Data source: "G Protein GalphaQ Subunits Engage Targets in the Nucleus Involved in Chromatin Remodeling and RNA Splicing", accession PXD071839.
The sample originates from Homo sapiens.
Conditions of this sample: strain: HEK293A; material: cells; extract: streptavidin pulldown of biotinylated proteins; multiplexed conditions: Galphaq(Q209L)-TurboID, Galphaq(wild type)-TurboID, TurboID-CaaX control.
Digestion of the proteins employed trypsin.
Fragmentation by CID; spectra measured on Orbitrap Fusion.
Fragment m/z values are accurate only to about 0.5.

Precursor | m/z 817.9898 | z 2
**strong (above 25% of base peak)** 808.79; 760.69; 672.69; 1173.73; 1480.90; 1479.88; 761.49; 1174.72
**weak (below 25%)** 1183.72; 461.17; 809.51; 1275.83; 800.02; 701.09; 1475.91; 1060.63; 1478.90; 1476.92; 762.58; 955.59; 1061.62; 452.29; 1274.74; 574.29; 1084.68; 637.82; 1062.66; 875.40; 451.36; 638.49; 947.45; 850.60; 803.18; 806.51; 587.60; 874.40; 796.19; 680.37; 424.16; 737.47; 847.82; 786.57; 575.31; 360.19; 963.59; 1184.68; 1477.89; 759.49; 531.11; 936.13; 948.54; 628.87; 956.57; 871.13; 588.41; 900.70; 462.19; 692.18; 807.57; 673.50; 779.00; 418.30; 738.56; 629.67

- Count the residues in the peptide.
  It has 12 residues.

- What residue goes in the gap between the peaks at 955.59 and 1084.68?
  The residue matching the gap of 129.09 is glutamate (E), residue mass 129.04.

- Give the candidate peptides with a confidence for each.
  (tmtpro)-FVEGLIVTLSPR (prob. 99%)

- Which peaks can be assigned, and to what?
  452.29 [b1], 680.37 [b3], 737.47 [b4], 808.79 [precursor-H2O++], 850.60 [b5], 955.59 [y9], 956.57 [y9 isotope], 963.59 [b6], 1084.68 [y10], 1183.72 [y11], 1184.68 [y11 isotope]

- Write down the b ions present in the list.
  b1, b3, b4, b5 and b6.

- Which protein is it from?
  Symplekin (SYMPK, Q92797), residues 186 to 197.

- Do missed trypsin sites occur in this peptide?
  No missed sites.

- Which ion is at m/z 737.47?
  The m/z 737.47 peak is b4, meaning the first 4 residues (FVEG), charge 1+.